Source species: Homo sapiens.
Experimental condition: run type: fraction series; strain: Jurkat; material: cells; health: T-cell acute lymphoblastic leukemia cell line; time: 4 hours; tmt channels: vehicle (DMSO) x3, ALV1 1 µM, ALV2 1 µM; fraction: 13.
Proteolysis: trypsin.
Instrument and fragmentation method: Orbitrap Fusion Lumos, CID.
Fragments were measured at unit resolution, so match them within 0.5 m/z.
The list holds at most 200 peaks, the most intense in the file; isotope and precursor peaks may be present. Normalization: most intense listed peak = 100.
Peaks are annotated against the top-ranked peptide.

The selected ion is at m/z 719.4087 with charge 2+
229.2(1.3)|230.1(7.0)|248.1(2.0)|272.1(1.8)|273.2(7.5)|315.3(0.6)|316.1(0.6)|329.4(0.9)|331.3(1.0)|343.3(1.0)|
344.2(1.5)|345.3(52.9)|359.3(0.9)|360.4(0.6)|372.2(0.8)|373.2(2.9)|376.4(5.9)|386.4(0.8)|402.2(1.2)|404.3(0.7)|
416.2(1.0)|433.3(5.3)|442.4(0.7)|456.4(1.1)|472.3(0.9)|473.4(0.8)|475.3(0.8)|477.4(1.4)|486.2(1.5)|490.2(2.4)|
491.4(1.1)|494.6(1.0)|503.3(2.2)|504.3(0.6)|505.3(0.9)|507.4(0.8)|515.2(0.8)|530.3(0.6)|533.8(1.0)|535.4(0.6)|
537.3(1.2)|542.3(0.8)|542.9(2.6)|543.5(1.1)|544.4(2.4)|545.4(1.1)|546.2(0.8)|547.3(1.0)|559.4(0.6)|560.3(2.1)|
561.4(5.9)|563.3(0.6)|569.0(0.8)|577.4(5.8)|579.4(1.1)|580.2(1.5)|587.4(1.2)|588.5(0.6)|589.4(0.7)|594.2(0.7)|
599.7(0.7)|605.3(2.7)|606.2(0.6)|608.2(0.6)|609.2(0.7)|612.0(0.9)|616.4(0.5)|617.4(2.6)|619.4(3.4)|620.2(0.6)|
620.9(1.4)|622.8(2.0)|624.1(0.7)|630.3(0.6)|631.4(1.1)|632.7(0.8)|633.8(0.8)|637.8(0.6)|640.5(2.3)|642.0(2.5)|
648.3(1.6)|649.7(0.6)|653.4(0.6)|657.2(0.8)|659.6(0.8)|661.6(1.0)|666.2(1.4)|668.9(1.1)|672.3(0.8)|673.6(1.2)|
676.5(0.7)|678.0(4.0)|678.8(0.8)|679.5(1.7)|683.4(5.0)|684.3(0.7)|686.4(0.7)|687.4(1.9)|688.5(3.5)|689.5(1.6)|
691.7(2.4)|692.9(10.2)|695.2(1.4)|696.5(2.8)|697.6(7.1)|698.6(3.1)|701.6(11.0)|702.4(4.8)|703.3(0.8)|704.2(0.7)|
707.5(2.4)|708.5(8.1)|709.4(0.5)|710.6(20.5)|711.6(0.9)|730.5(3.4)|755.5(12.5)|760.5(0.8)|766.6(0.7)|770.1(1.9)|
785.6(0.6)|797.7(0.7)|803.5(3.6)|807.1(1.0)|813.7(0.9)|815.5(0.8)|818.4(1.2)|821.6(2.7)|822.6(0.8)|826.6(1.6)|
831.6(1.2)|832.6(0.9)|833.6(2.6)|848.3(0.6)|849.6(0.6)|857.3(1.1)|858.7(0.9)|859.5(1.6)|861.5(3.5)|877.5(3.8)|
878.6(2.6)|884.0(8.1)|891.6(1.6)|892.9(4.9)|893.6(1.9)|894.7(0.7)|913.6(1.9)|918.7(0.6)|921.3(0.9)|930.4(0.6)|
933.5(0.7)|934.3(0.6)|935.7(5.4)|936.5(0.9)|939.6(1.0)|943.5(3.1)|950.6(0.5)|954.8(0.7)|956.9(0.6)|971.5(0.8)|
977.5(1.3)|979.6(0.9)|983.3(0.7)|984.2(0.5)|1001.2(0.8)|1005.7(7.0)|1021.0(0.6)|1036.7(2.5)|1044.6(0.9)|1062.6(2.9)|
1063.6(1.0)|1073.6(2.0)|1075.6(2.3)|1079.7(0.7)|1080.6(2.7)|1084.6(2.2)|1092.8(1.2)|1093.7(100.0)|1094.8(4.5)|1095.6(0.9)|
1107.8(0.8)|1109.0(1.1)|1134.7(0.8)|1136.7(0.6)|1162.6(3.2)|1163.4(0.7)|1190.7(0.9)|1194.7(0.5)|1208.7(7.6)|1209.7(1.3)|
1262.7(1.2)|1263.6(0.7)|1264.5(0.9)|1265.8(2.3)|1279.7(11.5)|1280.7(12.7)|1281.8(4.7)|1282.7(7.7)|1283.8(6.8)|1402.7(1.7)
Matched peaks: y1+ 376.4 | y2+ 433.3 | y3+ 561.4 | y4+ 708.5 | y5+ 821.6 | y7+ 935.7 | y8+ 1036.7 | y9+ 1093.7 | b1+ 345.3 | b3+ 503.3 | b4+ 560.3 | b5+ 617.4 | b6+ 730.5 | b7+ 877.5 | b8+ 1005.7 | b9+ 1062.6 | y3-NH3+ 544.4 | y6-NH3+ 861.5 | y9-H2O+ 1075.6 | prec-H2O++ 710.6 | b3+ 13C 504.3 | y3-NH3+ 13C 545.4 | y4+ 13C 709.4 | y5+ 13C 822.6 | y7+ 13C 936.5 | b9+ 13C 1063.6 | y9+ 13C 1094.8
Interpretation: [TMT6plex]-N[Deamidated]GTGGLFQGK[TMT6plex]
ID confidence: almost certain, 98%
Modified residues: a TMT 6/10/11-plex tag on the N-terminus, deamidation on N1 and a TMT 6/10/11-plex tag on K10
Formula: C58[13C]8H106N14[15N]2O19
Theoretical neutral mass: 1436.8029 Da
Explained intensity: 44%
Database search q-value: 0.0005
Residues the ladder does not order: none